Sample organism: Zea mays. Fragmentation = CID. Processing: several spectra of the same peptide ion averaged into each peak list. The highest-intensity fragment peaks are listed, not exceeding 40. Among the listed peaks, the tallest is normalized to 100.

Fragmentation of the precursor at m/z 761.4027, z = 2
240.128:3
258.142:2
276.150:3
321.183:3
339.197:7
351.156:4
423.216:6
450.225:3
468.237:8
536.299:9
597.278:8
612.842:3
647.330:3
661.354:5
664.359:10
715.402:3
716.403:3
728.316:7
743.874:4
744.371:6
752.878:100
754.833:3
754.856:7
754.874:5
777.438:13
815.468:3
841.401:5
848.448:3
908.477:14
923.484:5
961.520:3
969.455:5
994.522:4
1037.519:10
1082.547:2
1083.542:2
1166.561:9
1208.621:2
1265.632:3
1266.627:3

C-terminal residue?
That is lysine (K).

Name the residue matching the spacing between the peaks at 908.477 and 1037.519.
The distance between the peaks is 129.042, which fits the residue mass of glutamate (E), 129.043.

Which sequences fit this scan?
QKVEEMLQLFEK
How sure: 99%

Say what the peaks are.
240.128  b(2)-NH3
258.142  y(2)-H2O
276.150  y(2)
339.197  b(3)-NH3
423.216  y(3)
468.237  b(4)-NH3
536.299  y(4)
597.278  b(5)-NH3
647.330  y(5)-NH3
664.359  y(5)
728.316  b(6)-NH3
752.878  precursor-NH3^2+
777.438  y(6)
841.401  b(7)-NH3
908.477  y(7)
969.455  b(8)-NH3
1037.519  y(8)
1082.547  b(9)-NH3
1083.542  b(9)-NH3 13C
1166.561  y(9)
1265.632  y(10)
1266.627  y(10) 13C

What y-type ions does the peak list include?
y2, y3, y4, y5, y6, y7, y8, y9 and y10.